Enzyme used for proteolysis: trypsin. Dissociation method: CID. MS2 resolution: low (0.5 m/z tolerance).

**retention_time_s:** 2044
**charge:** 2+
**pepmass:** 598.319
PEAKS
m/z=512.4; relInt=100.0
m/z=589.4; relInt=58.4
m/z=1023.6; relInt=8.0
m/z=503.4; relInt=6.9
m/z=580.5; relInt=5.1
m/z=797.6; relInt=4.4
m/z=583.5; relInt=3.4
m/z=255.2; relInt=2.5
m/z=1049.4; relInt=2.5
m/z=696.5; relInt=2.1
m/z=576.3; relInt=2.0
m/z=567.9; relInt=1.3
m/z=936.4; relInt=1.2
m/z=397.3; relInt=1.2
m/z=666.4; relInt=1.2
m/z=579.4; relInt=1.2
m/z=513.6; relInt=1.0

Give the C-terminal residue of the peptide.
Residue: lysine (K).

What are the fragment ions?
397.3 is y3 +HIK | 512.4 is y4 +D | 583.5 is y5 +A | 696.5 is y6 +L | 797.6 is y7 +T | 1023.6 is y9 +PE | 1049.4 is b10 | 503.4 is y9-H2O(2+) | 666.4 is b7-H2O | 589.4 is p-H2O(2+)

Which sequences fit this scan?
ATPETLADHIK - very high, 99%

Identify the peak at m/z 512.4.
m/z: 512.4 | Ion: y4 | Description: the last 4 residues (DHIK), charge 1+

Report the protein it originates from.
Alanine--tRNA ligase (alaS, A0A1M5ZIY5, Butyrivibrio fibrisolvens), residues 730 to 740.

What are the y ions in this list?
y3, y4, y5, y6, y7 and y9.

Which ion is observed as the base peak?
The peak at m/z 512.4 is assigned to y4, which represents the last 4 residues (DHIK), charge 1+.